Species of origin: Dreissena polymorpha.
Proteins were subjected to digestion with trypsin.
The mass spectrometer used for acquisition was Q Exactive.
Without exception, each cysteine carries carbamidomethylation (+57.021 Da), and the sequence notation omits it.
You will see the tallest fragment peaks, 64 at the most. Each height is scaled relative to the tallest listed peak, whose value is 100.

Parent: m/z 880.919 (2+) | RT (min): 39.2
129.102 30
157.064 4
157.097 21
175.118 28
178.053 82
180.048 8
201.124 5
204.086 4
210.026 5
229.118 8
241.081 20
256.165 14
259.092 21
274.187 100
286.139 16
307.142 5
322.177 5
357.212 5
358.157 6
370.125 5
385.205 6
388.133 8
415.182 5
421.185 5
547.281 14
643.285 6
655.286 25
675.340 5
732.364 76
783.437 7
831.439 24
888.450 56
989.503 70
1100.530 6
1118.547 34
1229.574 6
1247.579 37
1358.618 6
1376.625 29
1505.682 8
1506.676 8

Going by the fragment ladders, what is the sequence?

Precursor m/z = 880.919, charge = 2+, neutral mass = 1759.823 Da.

y series, C-terminal end first, starting from the mass of water plus a proton (19.018):
y1 175.118: +156.100 = R
y2 274.187: +99.069 = V
y? 547.281: +273.094 = a gap that may be S + W (this step gives no order)
y? 675.340: +128.059 = Q
y? 732.364: +57.024 = G
y? 831.439: +99.075 = V
y? 888.450: +57.011 = G
y? 989.503: +101.053 = T
y? 1118.547: +129.044 = E
y? 1247.579: +129.032 = E
y? 1376.625: +129.046 = E
y? 1505.682: +129.057 = E
Intact peptide (MH+) less the final y ion: 255.15 = residues not identified by this step

Series: b; read from: N-terminus; start: a proton (1.007):
b? 157.097: +156.090 = a gap that may be R, or G + V (this step gives no order)
b? 256.165: +99.068 = V
b? 385.205: +129.040 = E
b? 643.285: +258.080 = tentatively E + E

Sequence with mass gaps: [156.090]VEEEETGVGQ[273.094]VR.

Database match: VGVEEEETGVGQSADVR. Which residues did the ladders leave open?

156.090 Da is VG, whose residues add up to 156.090.
273.094 Da is SAD, whose residues add up to 273.096.
The peptide's calculated mass is 1759.822 Da.

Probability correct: 0.99
Fragment ions: 175.12 (y1), 274.19 (y2), 547.28 (y5), 675.34 (y6), 732.36 (y7), 831.44 (y8), 888.45 (y9), 989.50 (y10), 1118.55 (y11), 1247.58 (y12), 1376.63 (y13), 1505.68 (y14), 157.10 (b2), 256.17 (b3), 385.21 (b4), 643.29 (b6), 1100.53 (y11-H2O), 1229.57 (y12-H2O), 1358.62 (y13-H2O), 129.10 (a2), 357.21 (a4), 201.12 (int. VE-CO), 229.12 (int. VE), 241.08 (int. EE-H2O), 259.09 (int. EE), 286.14 (int. GVE), 370.13 (int. EEE-H2O), 388.13 (int. EEE), 415.18 (int. GVEE), 1506.68 (y14 13C)